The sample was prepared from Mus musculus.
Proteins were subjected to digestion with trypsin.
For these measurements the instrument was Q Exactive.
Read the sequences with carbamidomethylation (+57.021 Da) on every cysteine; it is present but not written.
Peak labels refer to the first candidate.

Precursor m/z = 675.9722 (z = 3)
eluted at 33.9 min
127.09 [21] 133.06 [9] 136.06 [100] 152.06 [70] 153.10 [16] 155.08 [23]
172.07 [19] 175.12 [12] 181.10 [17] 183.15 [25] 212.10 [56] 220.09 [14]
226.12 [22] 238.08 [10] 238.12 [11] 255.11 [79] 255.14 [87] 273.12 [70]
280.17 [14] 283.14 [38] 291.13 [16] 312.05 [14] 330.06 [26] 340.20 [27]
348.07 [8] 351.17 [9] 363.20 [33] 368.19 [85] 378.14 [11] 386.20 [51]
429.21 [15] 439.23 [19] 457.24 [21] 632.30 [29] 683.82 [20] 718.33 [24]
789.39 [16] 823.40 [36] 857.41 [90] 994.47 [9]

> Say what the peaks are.
y1 +R 175.12; y3 +ST 363.20; y6 +GPD 632.30; y8 +PQ 857.41; y8^2 429.21; y9 +H 994.47; y13^2 683.82; b2 +GP 155.08; b3 +G 212.10; b4 +A 283.14; y14-H3PO4^2 718.33; y16-H3PO4^2 823.40; a2 127.09; a4 255.14; int(PGA) 226.12; int(PIS[Phospho]) 378.14

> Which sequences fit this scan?
GPGAPIS[Phospho]PSTSHPQGPDSTR
Confidence: firm, 98%
Other possibilities: nothing close